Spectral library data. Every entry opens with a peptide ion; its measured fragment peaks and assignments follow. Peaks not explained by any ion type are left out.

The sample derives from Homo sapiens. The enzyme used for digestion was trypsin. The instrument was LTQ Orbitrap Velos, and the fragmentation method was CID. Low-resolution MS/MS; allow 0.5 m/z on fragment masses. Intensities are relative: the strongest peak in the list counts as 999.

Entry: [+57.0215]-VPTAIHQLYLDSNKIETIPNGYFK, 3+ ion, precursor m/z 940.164
[
426.25,39 <b4>
514.30,37 <y4>
539.33,51 <b5>
708.36,40 <y6-NH3>
725.40,389 <y6>
726.42,229 <y6 isotope>
755.87,90 <y13^2 or b13^2>
819.68,48 <b14^2>
838.51,45 <y7>
870.20,40 <y15^2>
876.27,170 <b15^2>
888.53,999 <y23^3>
917.69,82 <b8>
918.68,39 <b8 isotope>
1008.01,38 <y17^2>
1038.85,126 <b18-H2O^2>
1047.90,137 <b18^2>
1068.61,238 <y9>
1069.61,162 <y9 isotope>
1072.37,82 <y18^2>
1080.63,93 <b9>
1140.92,370 <y19^2>
1181.75,197 <y10 or b21^2>
1193.65,95 <b10>
1194.73,59 <b10 isotope>
1232.99,110 <y21^2>
1283.53,292 <y22^2>
1308.82,129 <b11>
1309.79,97 <y11>
1332.10,404 <y23^2>
1510.94,44 <y13>
]
Probability: 85%